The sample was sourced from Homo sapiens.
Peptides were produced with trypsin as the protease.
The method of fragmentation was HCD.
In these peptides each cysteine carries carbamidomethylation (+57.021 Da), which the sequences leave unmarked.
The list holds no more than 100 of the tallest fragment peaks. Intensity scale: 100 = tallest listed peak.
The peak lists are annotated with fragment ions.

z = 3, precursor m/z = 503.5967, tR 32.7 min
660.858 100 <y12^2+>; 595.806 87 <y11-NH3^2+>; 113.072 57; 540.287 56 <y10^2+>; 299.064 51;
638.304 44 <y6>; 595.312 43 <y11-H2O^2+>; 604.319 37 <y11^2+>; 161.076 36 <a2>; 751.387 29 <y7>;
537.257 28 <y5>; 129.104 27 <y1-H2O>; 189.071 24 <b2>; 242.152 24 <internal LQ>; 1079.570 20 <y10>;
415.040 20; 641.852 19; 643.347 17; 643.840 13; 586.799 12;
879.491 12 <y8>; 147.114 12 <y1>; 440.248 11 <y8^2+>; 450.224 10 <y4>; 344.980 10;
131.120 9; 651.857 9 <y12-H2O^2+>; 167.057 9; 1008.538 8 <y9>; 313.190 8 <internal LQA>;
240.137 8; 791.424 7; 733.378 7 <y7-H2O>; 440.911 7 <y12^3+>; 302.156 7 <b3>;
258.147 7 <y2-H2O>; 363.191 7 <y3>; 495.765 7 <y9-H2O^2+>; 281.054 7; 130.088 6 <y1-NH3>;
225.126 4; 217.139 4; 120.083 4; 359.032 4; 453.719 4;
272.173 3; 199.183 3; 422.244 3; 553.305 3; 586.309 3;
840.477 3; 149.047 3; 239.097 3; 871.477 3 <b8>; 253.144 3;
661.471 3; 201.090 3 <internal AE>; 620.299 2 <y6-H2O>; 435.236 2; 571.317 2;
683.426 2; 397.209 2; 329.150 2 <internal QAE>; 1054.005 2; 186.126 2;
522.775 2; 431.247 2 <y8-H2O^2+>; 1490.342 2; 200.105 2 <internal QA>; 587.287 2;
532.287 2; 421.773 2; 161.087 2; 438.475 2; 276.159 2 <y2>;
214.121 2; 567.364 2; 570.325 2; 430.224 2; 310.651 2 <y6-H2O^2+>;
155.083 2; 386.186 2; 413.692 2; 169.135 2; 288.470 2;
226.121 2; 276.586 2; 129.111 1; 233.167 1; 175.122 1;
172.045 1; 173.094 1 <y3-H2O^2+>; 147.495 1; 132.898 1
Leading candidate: GMLQAEKLTSSSEK (0.99)
PTMs: none | Molecular formula: C62H109N17O24S | Monoisotopic mass: 1507.7552 Da | Error: +8.6 ppm | Bonds covered: 12 of 13 | From protein: Vesicle transport protein USE1 (USE1, Q9NZ43) | Species: Homo sapiens | Measured neutral mass: 1507.768 Da | Residues whose order the peaks leave open: G1-M2